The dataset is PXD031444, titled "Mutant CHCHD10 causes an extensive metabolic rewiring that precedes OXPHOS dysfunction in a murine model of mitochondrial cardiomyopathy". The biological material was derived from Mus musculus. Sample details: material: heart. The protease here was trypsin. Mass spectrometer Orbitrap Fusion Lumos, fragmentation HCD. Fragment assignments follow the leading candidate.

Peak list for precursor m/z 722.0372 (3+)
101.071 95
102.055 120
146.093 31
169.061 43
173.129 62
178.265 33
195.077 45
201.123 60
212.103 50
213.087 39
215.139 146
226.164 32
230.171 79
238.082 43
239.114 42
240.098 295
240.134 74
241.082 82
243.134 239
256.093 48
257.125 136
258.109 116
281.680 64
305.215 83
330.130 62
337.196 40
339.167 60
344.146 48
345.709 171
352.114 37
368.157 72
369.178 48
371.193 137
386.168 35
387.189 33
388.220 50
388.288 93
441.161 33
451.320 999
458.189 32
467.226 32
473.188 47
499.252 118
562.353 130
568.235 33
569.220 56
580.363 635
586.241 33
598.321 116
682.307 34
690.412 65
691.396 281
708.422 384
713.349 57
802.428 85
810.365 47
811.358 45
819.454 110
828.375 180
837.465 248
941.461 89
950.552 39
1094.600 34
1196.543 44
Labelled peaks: {"y1 +K[TMTpro]": 451.320, "y1++": 226.164, "y2 +E": 580.363, "y3 +Q": 708.422, "y4 +E": 837.465, "y5 +L": 950.552, "y7 +GS": 1094.600, "b2 +LE": 243.134, "b3 +Q": 371.193, "b4 +Q": 499.252, "b5 +V": 598.321, "b6 +D": 713.349, "b7 +D": 828.375, "b8 +L": 941.461, "y2-H2O": 562.353, "y2-H2O++": 281.680, "y3-H2O": 690.412, "y3-NH3": 691.396, "y3-H2O++": 345.709, "y4-H2O": 819.454, "b7-H2O": 810.365, "b11-H2O": 1196.543, "a2": 215.139, "internal SL-CO": 173.129, "internal SL": 201.123, "internal EQ-H2O": 240.098, "internal QQ": 257.125, "internal EQ": 258.109, "internal VDD": 330.130, "internal DDL": 344.146, "internal EQQ-H2O": 368.157, "internal EQQ": 386.168, "internal LEGS": 387.189, "internal QVDD": 458.189, "internal DDLE": 473.188, "imm. Q": 101.071, "imm. E": 102.055, "whole tag": 305.215}
Proposed peptide: LEQQVDDLEGSLEQEK[TMTpro]
Confidence: high, 99%
Other contenders: -
Modified residues: a TMTpro tag on K16
Theoretical neutral mass: 2163.0868 Da
Precursor error: +1.4 ppm
Explained intensity: 81%
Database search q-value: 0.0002